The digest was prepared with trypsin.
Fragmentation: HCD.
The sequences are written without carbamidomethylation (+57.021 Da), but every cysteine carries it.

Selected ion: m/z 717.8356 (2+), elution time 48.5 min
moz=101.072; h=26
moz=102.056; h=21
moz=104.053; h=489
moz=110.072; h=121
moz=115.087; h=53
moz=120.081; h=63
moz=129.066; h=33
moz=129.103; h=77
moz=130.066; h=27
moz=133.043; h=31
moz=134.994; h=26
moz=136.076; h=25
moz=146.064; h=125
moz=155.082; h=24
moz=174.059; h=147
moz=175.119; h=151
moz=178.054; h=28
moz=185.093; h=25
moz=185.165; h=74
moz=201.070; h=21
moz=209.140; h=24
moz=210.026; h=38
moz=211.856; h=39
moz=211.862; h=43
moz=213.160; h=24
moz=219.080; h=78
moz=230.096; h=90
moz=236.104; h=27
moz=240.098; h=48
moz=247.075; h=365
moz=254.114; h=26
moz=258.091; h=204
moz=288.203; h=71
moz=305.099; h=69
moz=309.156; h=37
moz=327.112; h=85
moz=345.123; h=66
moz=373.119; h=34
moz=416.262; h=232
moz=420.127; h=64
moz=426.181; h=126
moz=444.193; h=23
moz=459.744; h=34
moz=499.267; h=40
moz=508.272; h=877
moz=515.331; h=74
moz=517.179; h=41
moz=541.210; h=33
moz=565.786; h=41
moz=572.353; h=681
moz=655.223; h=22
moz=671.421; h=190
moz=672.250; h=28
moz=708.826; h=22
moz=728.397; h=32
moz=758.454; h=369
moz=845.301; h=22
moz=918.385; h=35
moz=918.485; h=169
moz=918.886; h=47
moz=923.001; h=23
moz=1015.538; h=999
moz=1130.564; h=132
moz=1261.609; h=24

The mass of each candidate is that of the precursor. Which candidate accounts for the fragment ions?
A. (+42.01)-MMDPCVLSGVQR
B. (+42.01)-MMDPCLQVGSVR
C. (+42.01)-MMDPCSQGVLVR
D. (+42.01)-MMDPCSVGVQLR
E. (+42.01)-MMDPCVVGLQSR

Candidate D. Matched b and y fragment ions: 13 for A, 13 for B, 14 for C, 18 for D and 13 for E.

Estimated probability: 99%
Fragment matches: immonium Q (101.072) | immonium M (104.053) | immonium C(cam) (133.043) | a1 (146.064) | b1 (174.059) | y1 (175.119) | MD-CO internal (219.080) | PC-CO internal (230.096) | MD internal (247.075) | PC internal (258.091) | y2 (288.203) | b2 (305.099) | PCS-H2O internal (327.112) | PCS internal (345.123) | DPC internal (373.119) | y3 (416.262) | b3 (420.127) | PCSV internal (444.193) | y8^2+ (459.744) | y9-H2O^2+ (499.267) | y9^2+ (508.272) | y4 (515.331) | b4 (517.179) | y10^2+ (565.786) | y5 (572.353) | y6 (671.421) | p-H2O^2+ (708.826) | y7 (758.454) | b7-H2O (845.301) | y8 (918.485) | y9 (1015.538) | y10 (1130.564) | y11 (1261.609)